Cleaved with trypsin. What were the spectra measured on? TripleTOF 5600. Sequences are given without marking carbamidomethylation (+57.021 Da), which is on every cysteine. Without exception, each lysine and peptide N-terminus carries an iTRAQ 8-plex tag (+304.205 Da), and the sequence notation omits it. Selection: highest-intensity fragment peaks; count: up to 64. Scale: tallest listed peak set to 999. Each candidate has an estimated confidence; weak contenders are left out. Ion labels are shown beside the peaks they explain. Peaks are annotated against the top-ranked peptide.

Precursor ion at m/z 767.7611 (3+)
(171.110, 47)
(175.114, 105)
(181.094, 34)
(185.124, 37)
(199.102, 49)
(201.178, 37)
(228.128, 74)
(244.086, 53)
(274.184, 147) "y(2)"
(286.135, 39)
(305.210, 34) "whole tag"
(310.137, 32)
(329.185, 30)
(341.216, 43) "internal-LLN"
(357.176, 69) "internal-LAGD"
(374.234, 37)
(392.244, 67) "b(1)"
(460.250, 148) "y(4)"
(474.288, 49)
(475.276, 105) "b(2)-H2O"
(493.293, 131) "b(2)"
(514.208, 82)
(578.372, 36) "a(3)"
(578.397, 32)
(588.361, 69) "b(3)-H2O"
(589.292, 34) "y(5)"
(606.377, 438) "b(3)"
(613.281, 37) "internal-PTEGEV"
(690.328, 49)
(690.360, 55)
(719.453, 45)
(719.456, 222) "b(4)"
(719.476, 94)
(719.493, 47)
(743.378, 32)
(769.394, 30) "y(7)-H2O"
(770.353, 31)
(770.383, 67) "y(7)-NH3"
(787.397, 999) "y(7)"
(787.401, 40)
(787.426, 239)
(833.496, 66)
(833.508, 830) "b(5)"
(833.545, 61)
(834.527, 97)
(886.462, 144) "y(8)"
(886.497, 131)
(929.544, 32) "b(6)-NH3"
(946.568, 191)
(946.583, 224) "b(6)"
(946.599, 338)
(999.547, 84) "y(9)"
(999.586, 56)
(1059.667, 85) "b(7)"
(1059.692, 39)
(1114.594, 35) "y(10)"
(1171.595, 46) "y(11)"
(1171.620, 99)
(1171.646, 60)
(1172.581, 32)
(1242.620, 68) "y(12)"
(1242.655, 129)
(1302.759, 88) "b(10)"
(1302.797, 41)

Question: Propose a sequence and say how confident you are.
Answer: STLLNLLAGDLVPTEGEVR [99%]

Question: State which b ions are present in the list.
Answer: b1, b2, b3, b4, b5, b6, b7 and b10.

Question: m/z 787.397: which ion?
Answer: The identity of the m/z 787.397 peak is y(7): the last 7 residues (PTEGEVR), charge 1+.

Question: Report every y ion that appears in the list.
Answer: y2, y4, y5, y7, y8, y9, y10, y11 and y12.

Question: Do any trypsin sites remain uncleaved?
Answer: None were missed.